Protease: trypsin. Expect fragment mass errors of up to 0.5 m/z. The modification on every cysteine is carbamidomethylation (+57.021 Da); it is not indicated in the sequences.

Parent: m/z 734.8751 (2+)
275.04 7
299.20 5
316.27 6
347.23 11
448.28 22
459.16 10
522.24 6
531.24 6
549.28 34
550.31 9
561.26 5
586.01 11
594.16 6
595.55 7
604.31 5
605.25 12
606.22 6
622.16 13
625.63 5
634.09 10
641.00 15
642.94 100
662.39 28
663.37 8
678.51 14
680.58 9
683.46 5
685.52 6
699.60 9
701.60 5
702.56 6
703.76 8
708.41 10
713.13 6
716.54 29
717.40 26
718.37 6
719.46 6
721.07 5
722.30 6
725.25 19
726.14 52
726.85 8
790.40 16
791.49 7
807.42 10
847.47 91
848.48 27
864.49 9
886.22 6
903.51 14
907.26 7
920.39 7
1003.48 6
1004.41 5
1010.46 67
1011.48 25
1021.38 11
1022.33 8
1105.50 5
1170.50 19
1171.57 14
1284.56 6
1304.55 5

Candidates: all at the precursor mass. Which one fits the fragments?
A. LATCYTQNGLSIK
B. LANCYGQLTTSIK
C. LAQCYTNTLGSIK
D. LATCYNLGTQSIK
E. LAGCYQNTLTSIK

LANCYGQLTTSIK, choice B. For the b and y ions, the match counts are 5 for A, 18 for B, 4 for C, 4 for D and 9 for E.

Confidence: 0.99
Explained peaks:
347.23 y3
448.28 y4
549.28 y5
662.39 y6
790.40 y7
847.47 y8
1010.46 y9
1170.50 y10
586.01 y10²⁺
1284.56 y11
642.94 y11²⁺
678.51 y12²⁺
299.20 b3
459.16 b4
622.16 b5
807.42 b7
920.39 b8
1021.38 b9
531.24 y5-H2O
604.31 b5-H2O
605.25 b5-NH3
1003.48 b9-H2O
1105.50 b10-NH3
1304.55 b12-H2O
594.16 a5
726.14 precursor-H2O²⁺
550.31 y5+i
606.22 b5-NH3+i
663.37 y6+i
791.49 y7+i
848.48 y8+i
1011.48 y9+i
1022.33 b9+i
1171.57 y10+i